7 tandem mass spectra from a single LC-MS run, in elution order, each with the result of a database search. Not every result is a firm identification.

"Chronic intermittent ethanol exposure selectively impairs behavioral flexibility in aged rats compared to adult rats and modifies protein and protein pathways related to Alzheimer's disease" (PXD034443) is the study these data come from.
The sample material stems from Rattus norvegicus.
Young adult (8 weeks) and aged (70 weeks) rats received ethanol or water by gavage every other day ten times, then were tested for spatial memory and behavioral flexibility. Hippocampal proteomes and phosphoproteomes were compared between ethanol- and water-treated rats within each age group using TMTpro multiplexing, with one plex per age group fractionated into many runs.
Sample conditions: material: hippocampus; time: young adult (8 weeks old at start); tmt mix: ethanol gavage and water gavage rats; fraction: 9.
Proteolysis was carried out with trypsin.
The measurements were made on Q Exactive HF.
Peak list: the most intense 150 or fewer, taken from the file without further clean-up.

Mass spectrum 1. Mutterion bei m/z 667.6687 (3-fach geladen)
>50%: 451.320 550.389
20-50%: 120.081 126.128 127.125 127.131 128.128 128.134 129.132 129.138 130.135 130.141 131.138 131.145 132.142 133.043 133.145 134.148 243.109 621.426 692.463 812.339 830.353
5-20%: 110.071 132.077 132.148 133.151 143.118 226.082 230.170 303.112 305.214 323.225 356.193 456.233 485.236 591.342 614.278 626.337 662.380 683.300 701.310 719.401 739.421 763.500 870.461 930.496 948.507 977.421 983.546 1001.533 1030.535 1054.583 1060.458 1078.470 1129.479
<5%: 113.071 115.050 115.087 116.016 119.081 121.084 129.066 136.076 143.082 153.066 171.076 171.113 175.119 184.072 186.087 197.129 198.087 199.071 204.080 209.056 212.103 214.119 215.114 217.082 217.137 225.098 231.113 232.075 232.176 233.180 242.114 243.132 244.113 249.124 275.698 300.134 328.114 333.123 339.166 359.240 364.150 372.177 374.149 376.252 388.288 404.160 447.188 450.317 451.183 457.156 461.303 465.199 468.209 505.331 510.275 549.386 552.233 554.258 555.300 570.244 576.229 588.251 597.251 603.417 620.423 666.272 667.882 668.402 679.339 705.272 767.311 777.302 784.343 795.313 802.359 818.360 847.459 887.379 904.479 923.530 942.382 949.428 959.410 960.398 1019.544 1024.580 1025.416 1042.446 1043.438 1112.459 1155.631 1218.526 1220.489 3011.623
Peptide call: NQLEESEFTC[+57.0215]AAAVK[+304.2071] 0.99
Assigned peaks:
- y1, 451.320
- y2, 550.389
- y3, 621.426
- Imm-F, 120.081
- y4, 692.463
- b2, 243.109
- reporter ion, 126.128
- b7, 830.353
- reporter ion, 130.135
- reporter ion, 128.134
- Imm-C(cam), 133.043
- reporter ion, 133.145
- reporter ion, 127.131
- reporter ion, 129.138
- reporter ion, 131.145
- reporter ion, 129.132
- reporter ion, 132.142
- b7-H2O, 812.339
- reporter ion, 128.128
- reporter ion, 134.148
- reporter ion, 127.125
- reporter ion, 131.138
- reporter ion, 130.141
- reporter ion, 132.148
- reporter ion, 133.151
- b9-H2O, 1060.458
- b8, 977.421
- b3, 356.193
- y5, 763.500
- b2-NH3, 226.082
- b5, 614.278
- b4, 485.236
- b9, 1078.470
- int(C[+57.0215]AA), 303.112
- b6-H2O, 683.300
- b6, 701.310
- int(AV-CO), 143.118
- whole tag, 305.214
- y6, 923.530
- int(C[+57.0215]A), 232.075
- int(AA-CO), 115.087
- int(AA), 143.082
- b8-NH3, 960.398
- int(C[+57.0215]A-CO), 204.080
- int(FT-H2O), 231.113
- Imm-F isotope, 121.084
- int(TC[+57.0215]A), 333.123
- b2 isotope, 244.113
- y2^2, 275.698
- b8-H2O, 959.410
- b5-NH3, 597.251
- b3-NH3, 339.166
- int(FT), 249.124
- int(ES-H2O), 199.071
- int(AV), 171.113
- int(ES), 217.082
- b4-NH3, 468.209
- a7, 802.359
- int(LEE), 372.177
- y7, 1024.580
- int(AAA), 214.119
- b10-H2O, 1220.489
- b2-H2O, 225.098
- int(SEF), 364.150
- int(LE), 243.132
- int(TC[+57.0215]AA), 404.160
- a2, 215.114
- a8, 949.428
- int(C[+57.0215]AAA), 374.149
- int(SEFT), 465.199
- y3-H2O, 603.417

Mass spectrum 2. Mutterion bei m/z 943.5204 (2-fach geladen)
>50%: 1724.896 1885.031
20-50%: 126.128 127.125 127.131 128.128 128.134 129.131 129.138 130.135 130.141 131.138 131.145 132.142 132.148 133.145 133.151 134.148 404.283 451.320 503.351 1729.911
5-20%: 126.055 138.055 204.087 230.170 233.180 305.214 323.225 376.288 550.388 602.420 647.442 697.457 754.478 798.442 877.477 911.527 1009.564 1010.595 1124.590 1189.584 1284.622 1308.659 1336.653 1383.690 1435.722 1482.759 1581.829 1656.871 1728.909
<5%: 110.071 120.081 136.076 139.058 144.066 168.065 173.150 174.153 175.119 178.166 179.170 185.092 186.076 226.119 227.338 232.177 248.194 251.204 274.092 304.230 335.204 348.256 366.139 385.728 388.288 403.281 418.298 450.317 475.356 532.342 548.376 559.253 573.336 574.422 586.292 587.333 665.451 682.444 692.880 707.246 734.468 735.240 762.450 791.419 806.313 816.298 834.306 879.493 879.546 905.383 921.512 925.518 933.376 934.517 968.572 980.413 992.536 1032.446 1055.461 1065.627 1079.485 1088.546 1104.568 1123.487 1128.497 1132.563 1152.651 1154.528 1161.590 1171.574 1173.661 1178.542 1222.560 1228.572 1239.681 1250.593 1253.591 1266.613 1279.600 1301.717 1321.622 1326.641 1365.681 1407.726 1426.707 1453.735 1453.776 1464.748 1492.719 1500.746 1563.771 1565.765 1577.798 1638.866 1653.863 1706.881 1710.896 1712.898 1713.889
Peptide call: [+304.2071]-VVVC[+57.0215]DN[-17.0265]GTGFVK[+304.2071] 0.70
Assigned peaks:
- reporter ion, 126.128
- reporter ion, 132.148
- reporter ion, 127.131
- reporter ion, 128.134
- reporter ion, 130.135
- reporter ion, 127.125
- reporter ion, 133.145
- reporter ion, 131.145
- reporter ion, 130.141
- reporter ion, 133.151
- reporter ion, 134.148
- reporter ion, 129.131
- reporter ion, 131.138
- reporter ion, 132.142
- b1, 404.283
- y1, 451.320
- reporter ion, 128.128
- reporter ion, 129.138
- b2, 503.351
- y9, 1284.622
- b10, 1336.653
- b3, 602.420
- y11, 1482.759
- b11, 1435.722
- y10, 1383.690
- whole tag, 305.214
- y2, 550.388
- a1, 376.288
- b9, 1189.584
- y7, 1009.564
- b5, 877.477
- y8, 1124.590
- y4, 754.478
- a10, 1308.659
- y3, 697.457
- Imm-F, 120.081
- b4, 762.450
- b8, 1132.563
- parent-H2O^2, 934.517
- a2, 475.356
- a3, 574.422
- a11, 1407.726
- b9-H2O, 1171.574
- a8, 1104.568
- y11-H2O, 1464.748
- a9, 1161.590
- y10-H2O, 1365.681
- y9-H2O, 1266.613
- y7-NH3, 992.536

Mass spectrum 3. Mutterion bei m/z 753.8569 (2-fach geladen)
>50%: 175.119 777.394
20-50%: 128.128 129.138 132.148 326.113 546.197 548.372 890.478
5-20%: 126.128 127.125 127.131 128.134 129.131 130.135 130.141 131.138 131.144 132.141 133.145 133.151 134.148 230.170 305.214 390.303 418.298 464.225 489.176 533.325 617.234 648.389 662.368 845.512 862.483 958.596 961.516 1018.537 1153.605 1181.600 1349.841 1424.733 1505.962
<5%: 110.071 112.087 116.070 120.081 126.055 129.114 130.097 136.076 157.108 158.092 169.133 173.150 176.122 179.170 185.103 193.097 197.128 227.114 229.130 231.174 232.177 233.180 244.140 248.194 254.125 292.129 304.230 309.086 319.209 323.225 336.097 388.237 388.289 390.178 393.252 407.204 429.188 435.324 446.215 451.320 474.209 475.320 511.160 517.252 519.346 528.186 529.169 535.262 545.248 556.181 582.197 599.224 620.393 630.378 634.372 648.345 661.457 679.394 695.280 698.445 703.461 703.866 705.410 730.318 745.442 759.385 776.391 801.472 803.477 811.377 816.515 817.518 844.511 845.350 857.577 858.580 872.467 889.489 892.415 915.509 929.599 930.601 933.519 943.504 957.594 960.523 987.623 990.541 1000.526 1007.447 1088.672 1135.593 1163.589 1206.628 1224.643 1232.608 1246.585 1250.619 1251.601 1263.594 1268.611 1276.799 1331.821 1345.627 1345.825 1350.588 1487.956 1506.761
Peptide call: [+304.2071]-LDEDLAGYC[+47.9847]R 0.90
Assigned peaks:
- y1, 175.119
- b4, 777.394
- y2, 326.113
- reporter ion, 128.128
- reporter ion, 129.138
- y4, 546.197
- b5, 890.478
- reporter ion, 132.148
- b6, 961.516
- reporter ion, 133.151
- y5, 617.234
- b7, 1018.537
- reporter ion, 127.125
- reporter ion, 133.145
- reporter ion, 127.131
- reporter ion, 130.141
- b1, 418.298
- reporter ion, 128.134
- reporter ion, 131.144
- reporter ion, 134.148
- reporter ion, 131.138
- y3, 489.176
- reporter ion, 130.135
- b2, 533.325
- reporter ion, 129.131
- reporter ion, 126.128
- reporter ion, 132.141
- b8, 1181.600
- a8, 1153.605
- a5, 862.483
- a1, 390.303
- whole tag, 305.214
- b3, 662.368
- a6, 933.519
- y6, 730.318
- y1-NH3, 158.092
- Imm-Y, 136.076
- a3, 634.372
- Imm-R-NH3, 112.087
- b6-H2O, 943.504
- b4-H2O, 759.385
- y1 isotope, 176.122
- b7-H2O, 1000.526
- y2-NH3, 309.086
- b8-H2O, 1163.589
- y1-H2O, 157.108
- b5-H2O, 872.467
- y4-H2O, 528.186
- y7, 845.350
- y4-NH3, 529.169
- int(AGY), 292.129
- Imm-R, 129.114
- a7, 990.541

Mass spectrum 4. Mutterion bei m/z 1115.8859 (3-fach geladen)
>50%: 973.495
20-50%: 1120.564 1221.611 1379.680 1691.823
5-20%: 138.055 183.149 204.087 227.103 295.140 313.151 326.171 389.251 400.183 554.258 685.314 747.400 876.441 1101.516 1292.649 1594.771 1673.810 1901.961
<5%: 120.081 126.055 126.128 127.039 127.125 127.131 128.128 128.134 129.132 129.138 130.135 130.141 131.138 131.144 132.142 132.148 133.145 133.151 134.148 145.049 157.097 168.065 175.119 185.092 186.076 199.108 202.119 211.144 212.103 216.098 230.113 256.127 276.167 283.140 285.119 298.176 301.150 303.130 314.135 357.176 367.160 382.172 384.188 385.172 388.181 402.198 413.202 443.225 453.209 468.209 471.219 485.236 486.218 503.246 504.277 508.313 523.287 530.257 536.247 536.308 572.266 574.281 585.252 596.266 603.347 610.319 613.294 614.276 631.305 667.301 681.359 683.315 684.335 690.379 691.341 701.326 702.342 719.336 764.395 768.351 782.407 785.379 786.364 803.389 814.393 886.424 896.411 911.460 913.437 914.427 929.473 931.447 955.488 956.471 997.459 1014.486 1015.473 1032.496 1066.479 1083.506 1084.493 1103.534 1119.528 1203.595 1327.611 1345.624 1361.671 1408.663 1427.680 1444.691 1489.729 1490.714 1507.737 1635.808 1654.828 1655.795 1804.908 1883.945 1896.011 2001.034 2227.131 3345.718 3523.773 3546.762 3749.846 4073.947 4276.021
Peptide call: QSSVTQATQTSPEVPLPSQSATFPEGSVDITR 0.99
Assigned peaks:
- y9, 973.495
- y16, 1691.823
- y11, 1221.611
- y10, 1120.564
- y13, 1379.680
- y18, 1901.961
- y12, 1292.649
- y7, 747.400
- int(PE), 227.103
- y3, 389.251
- y16-H2O, 1673.810
- int(PSQ), 313.151
- int(PSQ-H2O), 295.140
- b11-H2O, 1101.516
- int(PEV), 326.171
- b7-NH3, 685.314
- int(PL-CO), 183.149
- y15, 1594.771
- y8, 876.441
- int(PSQS), 400.183
- y1, 175.119
- int(PSQSA), 471.219
- y14, 1507.737
- y4, 504.277
- y17, 1804.908
- b4-H2O, 384.188
- b2, 216.098
- int(PL), 211.144
- b8-H2O, 785.379
- b7, 702.342
- int(PE-CO), 199.108
- b10-H2O, 1014.486
- b10, 1032.496
- int(TQ), 230.113
- int(SPE), 314.135
- int(SP), 185.092
- b11, 1119.528
- b14, 1444.691
- int(PSQSAT), 572.266
- b4, 402.198
- b9, 931.447
- b6-H2O, 613.294
- y2, 276.167
- y9-NH3, 956.471
- reporter ion, 128.128
- b10-NH3, 1015.473
- b8, 803.389
- b6, 631.305
- y13-H2O, 1361.671
- y18-H2O, 1883.945
- b13-H2O, 1327.611
- b13, 1345.624
- b7-H2O, 684.335
- b5-NH3, 486.218
- b9-H2O, 913.437
- reporter ion, 133.145
- b8-NH3, 786.364
- reporter ion, 129.138
- reporter ion, 126.128
- reporter ion, 130.141
- reporter ion, 129.132
- int(SP-CO), 157.097
- y9-H2O, 955.488
- reporter ion, 132.148
- y14-NH3, 1490.714
- y19, 2001.034
- reporter ion, 127.125
- reporter ion, 131.144
- reporter ion, 130.135
- reporter ion, 131.138
- reporter ion, 127.131
- int(PEVPL), 536.308
- int(PEGSVD), 585.252
- reporter ion, 134.148
- reporter ion, 132.142
- int(PLPSQS), 610.319
- b5-H2O, 485.236
- b3-H2O, 285.119
- y6, 690.379
- reporter ion, 128.134
- b6-NH3, 614.276
- b4-NH3, 385.172
- int(LPS), 298.176
- int(TQA), 301.150
- b9-NH3, 914.427
- reporter ion, 133.151
- Imm-F, 120.081
- int(TQ-CO), 202.119
- y11-H2O, 1203.595
- y21, 2227.131
- int(PLPSQ), 523.287
- y5, 603.347
- b16, 1654.828
- y14-H2O, 1489.729
- int(QSAT), 388.181
- int(TQ-H2O), 212.103
- b5, 503.246
- int(SPEV), 413.202
- b3, 303.130
- y10-NH3, 1103.534
- int(TQA-H2O), 283.140

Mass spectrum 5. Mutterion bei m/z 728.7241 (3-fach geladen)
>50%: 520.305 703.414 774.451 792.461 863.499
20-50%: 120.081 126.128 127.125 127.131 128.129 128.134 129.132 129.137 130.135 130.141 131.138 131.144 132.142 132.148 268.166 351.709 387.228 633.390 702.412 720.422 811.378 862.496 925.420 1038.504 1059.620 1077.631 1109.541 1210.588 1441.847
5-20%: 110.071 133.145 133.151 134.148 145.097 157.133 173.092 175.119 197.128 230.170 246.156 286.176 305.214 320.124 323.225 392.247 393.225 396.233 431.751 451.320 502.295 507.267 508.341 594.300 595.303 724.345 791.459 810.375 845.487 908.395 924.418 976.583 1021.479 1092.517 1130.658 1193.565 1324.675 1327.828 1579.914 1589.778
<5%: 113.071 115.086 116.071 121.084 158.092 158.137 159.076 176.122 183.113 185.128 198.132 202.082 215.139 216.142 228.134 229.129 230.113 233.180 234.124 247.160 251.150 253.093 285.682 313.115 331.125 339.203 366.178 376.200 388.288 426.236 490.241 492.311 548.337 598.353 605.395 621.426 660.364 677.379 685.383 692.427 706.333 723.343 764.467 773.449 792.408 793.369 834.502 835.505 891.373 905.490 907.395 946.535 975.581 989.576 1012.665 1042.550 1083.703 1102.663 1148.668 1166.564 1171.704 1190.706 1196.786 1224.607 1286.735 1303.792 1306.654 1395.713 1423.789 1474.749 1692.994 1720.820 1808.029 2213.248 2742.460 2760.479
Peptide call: [+304.2071]-SQLSAAITALNSESNFAR 0.99
Assigned peaks:
- b2, 520.305
- b3, 633.390
- b4, 720.422
- b4-H2O, 702.412
- reporter ion, 131.138
- reporter ion, 129.132
- reporter ion, 128.134
- reporter ion, 126.128
- reporter ion, 127.131
- Imm-F, 120.081
- reporter ion, 129.137
- reporter ion, 127.125
- reporter ion, 132.148
- reporter ion, 128.129
- b6, 862.496
- reporter ion, 130.135
- reporter ion, 130.141
- reporter ion, 132.142
- reporter ion, 131.144
- int(AIT-H2O), 268.166
- b5, 791.459
- y1, 175.119
- reporter ion, 134.148
- reporter ion, 133.145
- y8, 924.418
- y5, 594.300
- reporter ion, 133.151
- b2-H2O, 502.295
- b1, 392.247
- y7, 810.375
- y4, 507.267
- y3, 393.225
- whole tag, 305.214
- int(AIT), 286.176
- y2, 246.156
- y6, 723.343
- a3, 605.395
- y8-NH3, 907.395
- b5-H2O, 773.449
- y4-NH3, 490.241
- y3-NH3, 376.200
- y1 isotope, 176.122
- a4, 692.427
- y1-NH3, 158.092
- int(SAA), 230.113
- Imm-F isotope, 121.084
- int(NSE-H2O), 313.115
- int(NSE), 331.125
- b7, 975.581
- a2, 492.311
- y2 isotope, 247.160
- y2-NH3, 229.129
- a6, 834.502

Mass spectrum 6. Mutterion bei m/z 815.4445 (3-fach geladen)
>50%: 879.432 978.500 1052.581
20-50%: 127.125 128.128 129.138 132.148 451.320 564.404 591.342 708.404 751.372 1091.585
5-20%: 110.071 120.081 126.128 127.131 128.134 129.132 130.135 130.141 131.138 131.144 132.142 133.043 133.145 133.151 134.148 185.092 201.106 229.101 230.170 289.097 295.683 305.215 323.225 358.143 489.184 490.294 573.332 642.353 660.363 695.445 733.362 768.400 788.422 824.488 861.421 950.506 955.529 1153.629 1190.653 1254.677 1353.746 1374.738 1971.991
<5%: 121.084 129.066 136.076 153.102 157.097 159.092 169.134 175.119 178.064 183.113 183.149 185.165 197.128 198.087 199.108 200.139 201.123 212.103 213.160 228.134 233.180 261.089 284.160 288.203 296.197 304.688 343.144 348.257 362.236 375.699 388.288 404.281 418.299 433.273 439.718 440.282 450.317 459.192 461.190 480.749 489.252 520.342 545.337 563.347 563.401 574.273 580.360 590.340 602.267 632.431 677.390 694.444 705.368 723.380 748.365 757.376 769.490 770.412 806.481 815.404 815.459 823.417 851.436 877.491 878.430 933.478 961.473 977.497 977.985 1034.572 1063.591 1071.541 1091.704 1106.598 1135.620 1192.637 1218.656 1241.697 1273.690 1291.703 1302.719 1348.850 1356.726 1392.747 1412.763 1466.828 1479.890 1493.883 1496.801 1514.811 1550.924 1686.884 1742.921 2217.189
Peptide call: [+304.2071]-GAGTC[+57.0215]QVIVTTPMEMLK[+304.2071] 0.99
Assigned peaks:
- b7, 978.500
- b6, 879.432
- y6, 1052.581
- y1, 451.320
- b4, 591.342
- b8, 1091.585
- b5, 751.372
- reporter ion, 128.128
- y2, 564.404
- reporter ion, 129.138
- reporter ion, 132.148
- reporter ion, 127.125
- reporter ion, 131.138
- y3, 695.445
- reporter ion, 126.128
- reporter ion, 130.141
- reporter ion, 131.144
- b5-H2O, 733.362
- reporter ion, 130.135
- reporter ion, 129.132
- reporter ion, 128.134
- reporter ion, 127.131
- y4, 824.488
- reporter ion, 133.145
- reporter ion, 132.142
- reporter ion, 134.148
- reporter ion, 133.151
- a7, 950.506
- b9, 1190.653
- b6-H2O, 861.421
- y8, 1254.677
- int(PME), 358.143
- int(C[+57.0215]Q), 289.097
- y7, 1153.629
- b4-H2O, 573.332
- Imm-C(cam), 133.043
- y5, 955.529
- int(PM-CO), 201.106
- int(PM), 229.101
- y9, 1353.746
- b3, 490.294
- whole tag, 305.215
- int(PMEM), 489.184
- b11-H2O, 1374.738
- b2, 433.273
- a6, 851.436
- b10, 1291.703
- int(VI-CO), 185.165
- a4, 563.347
- b10-H2O, 1273.690
- int(VT-H2O), 183.113
- y4-H2O, 806.481
- int(VI), 213.160
- b7-NH3, 961.473
- int(VT), 201.123
- a8, 1063.591
- int(ME), 261.089
- a5, 723.380
- y7-H2O, 1135.620
- y6-H2O, 1034.572
- int(QV), 228.134
- int(QV-CO), 200.139
- int(PMEML), 602.267
- b1, 362.236
- int(TPME), 459.192
- y10, 1466.828
- int(AG), 129.066
- int(TP), 199.108
- b11, 1392.747

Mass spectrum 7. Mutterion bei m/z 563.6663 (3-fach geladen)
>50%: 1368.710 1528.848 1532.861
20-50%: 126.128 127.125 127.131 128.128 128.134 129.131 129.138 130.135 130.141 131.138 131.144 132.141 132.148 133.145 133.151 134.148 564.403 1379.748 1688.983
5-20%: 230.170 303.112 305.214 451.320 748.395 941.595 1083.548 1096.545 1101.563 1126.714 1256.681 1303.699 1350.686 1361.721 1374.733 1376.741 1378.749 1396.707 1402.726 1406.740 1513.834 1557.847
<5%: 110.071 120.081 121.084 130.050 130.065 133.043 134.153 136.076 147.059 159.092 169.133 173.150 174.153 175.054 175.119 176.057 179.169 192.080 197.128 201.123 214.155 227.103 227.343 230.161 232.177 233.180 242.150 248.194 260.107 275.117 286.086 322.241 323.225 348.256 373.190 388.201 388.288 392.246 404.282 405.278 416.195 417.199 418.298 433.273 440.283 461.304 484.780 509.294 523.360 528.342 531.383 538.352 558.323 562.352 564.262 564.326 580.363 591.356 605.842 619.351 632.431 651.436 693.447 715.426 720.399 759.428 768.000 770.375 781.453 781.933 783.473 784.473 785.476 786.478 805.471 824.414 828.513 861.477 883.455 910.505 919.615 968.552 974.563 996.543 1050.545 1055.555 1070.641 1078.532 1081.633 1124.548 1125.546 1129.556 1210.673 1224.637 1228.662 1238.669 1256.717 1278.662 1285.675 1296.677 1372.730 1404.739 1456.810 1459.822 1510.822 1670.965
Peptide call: [+304.2071]-QWELLLEK[+304.2071] and a sodium ion in place of a proton (+21.982 Da), position not fixed by the fragments 0.40
Assigned peaks:
- parent, 1688.983
- reporter ion, 126.128
- reporter ion, 127.125
- reporter ion, 128.134
- reporter ion, 133.145
- reporter ion, 131.144
- reporter ion, 133.151
- reporter ion, 130.141
- reporter ion, 127.131
- reporter ion, 130.135
- reporter ion, 132.141
- reporter ion, 131.138
- reporter ion, 134.148
- reporter ion, 129.131
- reporter ion, 132.148
- reporter ion, 128.128
- reporter ion, 129.138
- y1, 451.320
- whole tag, 305.214
- b1, 433.273
- y7, 1256.717
- b5, 996.543
- b2, 619.351
- b3, 770.375
- b7, 1238.669
- y2, 580.363
- y5, 919.615
- y6, 1070.641
- y2-H2O, 562.352
- y3, 693.447
- b4, 883.455
- a5, 968.552
- Imm-W, 159.092
- a2, 591.356
- a1, 405.278
- reporter ion, 134.153
- a7, 1210.673